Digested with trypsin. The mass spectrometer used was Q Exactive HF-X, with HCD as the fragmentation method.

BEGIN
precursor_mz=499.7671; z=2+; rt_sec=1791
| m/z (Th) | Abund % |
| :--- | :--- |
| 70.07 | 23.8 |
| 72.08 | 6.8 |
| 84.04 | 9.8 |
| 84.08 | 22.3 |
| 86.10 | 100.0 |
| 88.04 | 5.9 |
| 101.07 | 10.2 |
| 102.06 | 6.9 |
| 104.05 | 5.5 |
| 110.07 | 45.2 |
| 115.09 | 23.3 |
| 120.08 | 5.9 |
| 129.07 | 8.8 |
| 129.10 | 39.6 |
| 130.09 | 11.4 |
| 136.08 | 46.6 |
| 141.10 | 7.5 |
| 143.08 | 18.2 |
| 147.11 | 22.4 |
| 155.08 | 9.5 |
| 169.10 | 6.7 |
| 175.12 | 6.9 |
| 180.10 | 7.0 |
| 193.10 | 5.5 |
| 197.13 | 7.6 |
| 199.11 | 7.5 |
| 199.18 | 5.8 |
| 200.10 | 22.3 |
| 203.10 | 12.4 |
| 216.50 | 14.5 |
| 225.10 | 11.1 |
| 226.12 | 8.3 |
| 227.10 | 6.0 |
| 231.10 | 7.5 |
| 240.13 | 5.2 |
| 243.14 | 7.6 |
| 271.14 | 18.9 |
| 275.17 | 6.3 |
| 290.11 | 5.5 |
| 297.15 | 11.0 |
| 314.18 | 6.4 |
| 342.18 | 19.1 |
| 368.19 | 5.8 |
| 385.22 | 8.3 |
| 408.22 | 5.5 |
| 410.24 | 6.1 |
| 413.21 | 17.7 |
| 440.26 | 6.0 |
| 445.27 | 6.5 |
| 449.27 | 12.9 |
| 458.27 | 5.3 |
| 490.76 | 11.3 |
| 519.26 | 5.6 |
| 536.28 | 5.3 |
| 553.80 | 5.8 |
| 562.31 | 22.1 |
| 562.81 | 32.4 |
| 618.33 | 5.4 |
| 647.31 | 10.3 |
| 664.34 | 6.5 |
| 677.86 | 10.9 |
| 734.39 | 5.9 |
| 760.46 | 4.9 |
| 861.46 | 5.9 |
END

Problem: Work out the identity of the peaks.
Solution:
147.11 y_1 +K
275.17 y_3 +GA
445.27 y_5 +GL
861.46 y_9
225.10 b_2 +HS
129.10 y_1-H2O
130.09 y_1-NH3
490.76 precursor-H2O++
84.08 imm(K-NH3)
86.10 imm(L/I)
88.04 imm(D)
110.07 imm(H)

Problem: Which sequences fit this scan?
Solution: HSLTDGLGAK - 98%
Looks chimeric with: AAGAAAIITEPEHTKERVK/4 at m/z 498.78, with b_2 143.08, b_3 200.10, b_4 271.14, b_5 342.18, b_6 413.21